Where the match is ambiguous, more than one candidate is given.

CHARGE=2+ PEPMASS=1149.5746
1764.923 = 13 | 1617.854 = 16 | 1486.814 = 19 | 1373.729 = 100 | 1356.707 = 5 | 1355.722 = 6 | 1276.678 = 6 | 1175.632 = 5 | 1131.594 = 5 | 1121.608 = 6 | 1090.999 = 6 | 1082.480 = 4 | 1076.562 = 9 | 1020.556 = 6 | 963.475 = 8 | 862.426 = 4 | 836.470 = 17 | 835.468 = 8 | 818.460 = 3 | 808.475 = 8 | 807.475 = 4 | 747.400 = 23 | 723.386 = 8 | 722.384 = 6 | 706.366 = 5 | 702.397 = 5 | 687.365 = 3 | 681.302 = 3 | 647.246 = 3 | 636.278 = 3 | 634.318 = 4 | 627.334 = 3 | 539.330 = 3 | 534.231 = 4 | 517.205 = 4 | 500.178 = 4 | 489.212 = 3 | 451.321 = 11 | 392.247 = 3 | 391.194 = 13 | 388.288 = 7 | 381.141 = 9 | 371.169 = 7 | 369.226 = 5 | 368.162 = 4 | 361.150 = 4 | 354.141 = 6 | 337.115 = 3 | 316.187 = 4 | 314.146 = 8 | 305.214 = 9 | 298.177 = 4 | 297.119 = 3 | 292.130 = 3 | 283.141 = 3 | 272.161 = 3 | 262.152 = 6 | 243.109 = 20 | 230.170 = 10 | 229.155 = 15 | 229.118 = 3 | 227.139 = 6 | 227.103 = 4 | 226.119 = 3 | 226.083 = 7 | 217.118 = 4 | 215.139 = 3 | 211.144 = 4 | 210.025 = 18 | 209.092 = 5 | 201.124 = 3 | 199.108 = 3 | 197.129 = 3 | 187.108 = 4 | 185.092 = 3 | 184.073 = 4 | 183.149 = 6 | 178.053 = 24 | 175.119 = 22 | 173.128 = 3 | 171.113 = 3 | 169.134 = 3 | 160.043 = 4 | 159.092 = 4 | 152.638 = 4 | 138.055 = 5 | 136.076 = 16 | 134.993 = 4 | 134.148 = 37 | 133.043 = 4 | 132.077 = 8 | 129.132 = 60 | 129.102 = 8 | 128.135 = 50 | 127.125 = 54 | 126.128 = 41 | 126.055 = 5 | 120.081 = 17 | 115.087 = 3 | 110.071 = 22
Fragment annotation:
120.081	imm F
136.076	imm Y
175.119	y1
226.083	b2-NH3
243.109	b2
262.152	y2
292.130	AGY internal
297.119	b3-NH3
298.177	PTV internal
314.146	b3
354.141	b4-NH3
368.162	GYF internal
371.169	b4
391.194	y3
517.205	b5-NH3
534.231	b5
627.334	PTVITD internal
634.318	y5
681.302	b6
687.365	y12²⁺
747.400	y6
862.426	y7
963.475	y8
1076.562	y9
1175.632	y10
1276.678	y11
1355.722	y12-H2O
1356.707	y12-NH3
1373.729	y12
1486.814	y13
1617.854	y14
1764.923	y15
Putative peptide: NQAGYFMLPTVITDIKDESR
Conf.: near certain, 99%
PTMs: none
Calculated monoisotopic mass: 2297.1362 Da
Mass error: -0.7 ppm
Matched intensity: 38%
Cleavages seen: 17 of 19
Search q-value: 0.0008
Measured neutral mass: 2297.135 Da

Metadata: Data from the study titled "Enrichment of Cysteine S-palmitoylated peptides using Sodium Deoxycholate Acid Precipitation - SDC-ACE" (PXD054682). The study's record names Acyrthosiphon pisum and Mus musculus. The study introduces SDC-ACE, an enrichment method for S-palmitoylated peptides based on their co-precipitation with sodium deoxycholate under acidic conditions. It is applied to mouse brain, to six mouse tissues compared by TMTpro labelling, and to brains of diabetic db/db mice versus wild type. Conditions of this sample: material: tissue membrane protein fraction (pooled TMT mix of six tissues); tmt channels: kidney, heart, brain, liver, brown adipose tissue, white adipose tissue (2 replicates each), tissue mixture; extract: SDC-ACE enriched de-palmitoylated peptides; method: TMTpro labelling, high pH RP fractionation, Orbitrap Exploris 480, HCD; fraction: high pH fraction 02. Digestion protease: trypsin. MS2 fragmentation method: HCD.